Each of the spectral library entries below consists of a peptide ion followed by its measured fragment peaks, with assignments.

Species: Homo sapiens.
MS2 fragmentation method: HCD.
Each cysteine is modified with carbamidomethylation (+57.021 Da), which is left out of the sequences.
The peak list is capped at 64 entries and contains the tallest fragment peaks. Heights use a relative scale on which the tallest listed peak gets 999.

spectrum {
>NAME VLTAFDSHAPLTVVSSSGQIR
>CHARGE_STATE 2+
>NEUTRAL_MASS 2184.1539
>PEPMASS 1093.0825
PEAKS
'110.0713','91' "Imm-H"
'120.0804','89' "Imm-F"
'129.1022','58'
'136.0753','73'
'159.0914','40'
'173.0924','41' "int. TA"
'175.1187','150' "y1"
'185.1646','46' "a2"
'197.1288','28'
'209.1035','43' "int. HA"
'213.1598','85' "b2"
'225.0978','53' "int. SH"
'249.1232','41'
'263.1384','74'
'296.1349','41' "int. SHA"
'296.1970','45' "b3-H2O"
'314.2067','48' "b3"
'340.1253','27' "int. DSH"
'359.1671','109'
'360.1502','781' "int. SSGQ"
'367.2341','76' "b4-H2O"
'385.2450','28' "b4"
'483.2262','38'
'506.2091','38'
'530.2381','34'
'558.2339','62'
'560.3174','27' "y5"
'629.2704','36'
'647.3445','65' "b6"
'708.2838','31'
'716.3568','31' "b7-H2O"
'726.2879','56'
'730.3141','42'
'734.3748','149' "b7"
'754.3312','34'
'769.9156','43' "b15 2+"
'825.4180','44'
'826.4090','30'
'827.4290','34' "y16 2+"
'833.4482','128' "y8"
'843.4293','152'
'853.4183','111' "b8-H2O"
'871.4245','198' "b8"
'901.4689','31'
'914.4716','85' "a9"
'924.4584','62' "b9-H2O"
'932.5109','68' "y9"
'936.4798','34' "y18 2+"
'936.9849','43' "y18 2+ 13C"
'942.4662','304' "b9"
'978.4926','30' "y19-NH3 2+"
'987.0158','47' "y19 2+"
'987.5101','76' "y19 2+ 13C"
'1016.5840','56'
'1017.5720','28'
'1033.5642','95' "y10"
'1084.0791','63' "precursor-H2O 2+"
'1225.6793','27' "y12-H2O"
'1226.6813','32' "y12-NH3"
'1243.6976','999' "y12"
'1314.7347','314' "y13"
'1451.7869','99' "b14"
'1538.8265','74' "b15"
'1653.8571','49' "y16"
}
Match probability: 0.99

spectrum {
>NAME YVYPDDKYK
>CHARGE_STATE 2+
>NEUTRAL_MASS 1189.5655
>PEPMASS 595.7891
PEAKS
'101.0715','60'
'102.0556','61'
'110.0718','211'
'115.0871','38'
'120.0813','92'
'129.1027','543' "y1-H2O"
'130.0868','229' "y1-NH3"
'133.0433','78'
'136.0760','999' "Imm-Y"
'141.0667','45'
'141.1023','40'
'143.1182','46'
'147.1132','335' "y1"
'155.0819','40'
'157.1337','40'
'158.0924','88'
'169.0977','68'
'173.1290','37'
'175.1194','167'
'183.1136','38'
'186.0878','47'
'186.1246','33'
'187.1083','44'
'201.1238','54'
'213.0880','39' "int. PD"
'215.1392','86'
'218.1507','47'
'221.7701','39'
'226.1190','49'
'234.1468','47'
'235.1445','674' "a2"
'244.1286','47' "int. DK"
'244.1664','51'
'260.1974','58'
'262.0859','78'
'263.1395','260' "b2"
'270.1460','41'
'283.1410','45'
'303.2142','46'
'310.1758','39' "y2"
'315.2027','56'
'328.1122','50' "int. PDD"
'336.1540','35'
'383.1935','102' "y6 2+"
'438.2720','52' "y3"
'456.2096','118' "y7-NH3 2+"
'464.7236','40' "y7 2+"
'531.2695','35'
'546.2455','34'
'553.2997','63' "y4"
'586.7940','41'
'587.2833','37' "precursor-NH3 2+"
'601.2612','41'
'607.1440','45'
'619.2731','134' "int. PDDKY"
'668.3249','66' "y5"
'759.2868','39'
'764.3282','39'
'765.3805','326' "y6"
'782.3438','38'
'830.4447','95'
'831.4344','42'
'928.4423','228' "y7"
'959.4991','58'
}
Match probability: 0.99

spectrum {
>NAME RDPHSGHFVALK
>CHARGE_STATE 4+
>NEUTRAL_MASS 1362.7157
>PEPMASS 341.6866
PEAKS
'110.0712','602' "Imm-H"
'112.0868','71' "Imm-R-NH3"
'120.0806','719' "Imm-F"
'129.1020','373' "y1-H2O"
'130.0860','301' "y1-NH3"
'131.0335','39'
'133.0856','60'
'136.0754','63'
'141.1018','35'
'147.1124','329' "y1"
'157.1332','69' "int. AL-CO"
'162.1022','35'
'166.0606','65'
'167.0924','46'
'171.1124','34' "int. VA"
'175.0961','170'
'175.1186','101'
'183.1251','37'
'185.1277','39' "int. AL"
'195.0747','89'
'200.1503','136'
'201.1232','44'
'207.1250','37' "int. PH-CO"
'213.0863','298' "int. DP"
'219.1485','68' "int. FV-CO"
'235.1188','130' "int. PH"
'239.6289','36'
'244.6214','127' "b4-H2O 2+"
'245.0890','251'
'246.1260','46'
'247.1437','43' "int. FV"
'254.1256','40' "b2-H2O"
'255.1075','116' "b2-NH3"
'258.6184','63'
'260.1960','118' "y2"
'263.1486','81'
'272.1345','999' "b2"
'282.1173','50' "int. HSG"
'283.6264','38'
'285.1729','57'
'306.1739','102'
'318.1545','34'
'318.1812','36' "int. FVA"
'331.2332','122' "y3"
'332.1527','121'
'332.5179','33' "y9 3+"
'367.6899','51'
'368.6777','61'
'380.1854','145'
'381.6874','59'
'394.1821','113' "b7 2+"
'409.2181','51'
'417.2050','37'
'419.1770','37' "int. HSGH"
'430.3014','73' "y4"
'453.7184','54'
'467.7165','40' "b8 2+"
'472.2868','101'
'474.2810','45'
'498.2780','44' "y9 2+"
'516.2299','127' "int. PHSGH"
'577.3698','45' "y5"
'599.2920','42'
'650.2994','56' "b6"
}
Match probability: 0.99

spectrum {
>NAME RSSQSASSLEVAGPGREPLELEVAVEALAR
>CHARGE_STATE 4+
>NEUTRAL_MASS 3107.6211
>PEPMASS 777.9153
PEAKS
'102.0557','259' "Imm-E"
'120.0806','230'
'129.1019','299'
'136.0760','186'
'171.1124','136' "int. VA"
'173.1279','122' "int. SL-CO"
'175.1195','234' "y1"
'178.0531','138'
'187.1075','258'
'201.1235','202' "int. SL"
'203.0193','82'
'210.0251','222'
'229.1178','71' "int. EV"
'243.1339','241' "int. LE"
'246.1562','271' "y2"
'359.2408','147' "y3"
'430.2773','477' "y4"
'443.7204','245' "b9-H2O 2+"
'452.7265','80' "b9 2+"
'499.7661','75'
'508.2459','81' "b10-H2O 2+"
'517.2491','455' "b10 2+"
'557.7762','77' "b11-H2O 2+"
'559.3202','688' "y5"
'566.7844','334' "b11 2+"
'602.3021','160' "b12 2+"
'630.8102','125' "b13 2+"
'658.3882','830' "y6"
'680.6705','123'
'700.6990','184'
'707.6923','392'
'724.7770','130'
'729.4270','994' "y7"
'742.7855','138'
'761.3848','132'
'773.3501','186' "b8-H2O"
'791.3688','136' "b8"
'794.3998','80'
'828.4976','477' "y8"
'836.4224','221'
'850.4157','350' "b17 2+"
'904.4355','144' "b9"
'907.4615','74'
'925.0125','322' "y17 2+"
'925.5115','462' "y17 2+ 13C"
'927.4567','131'
'928.4454','157'
'953.5186','561' "y18 2+"
'955.5079','253'
'955.9901','78'
'956.4866','127'
'957.5233','222' "y9"
'989.0453','466' "y19 2+"
'1020.0117','903' "b20 2+"
'1033.4913','562' "b10"
'1038.5629','125' "y20 2+"
'1050.5266','73'
'1061.0233','120'
'1076.5503','236' "b21 2+"
'1103.5880','129'
'1132.5404','138' "b11"
'1141.0736','648' "b22 2+"
'1141.5740','999' "b22 2+ 13C"
'1226.6190','71'
}
Match probability: 0.99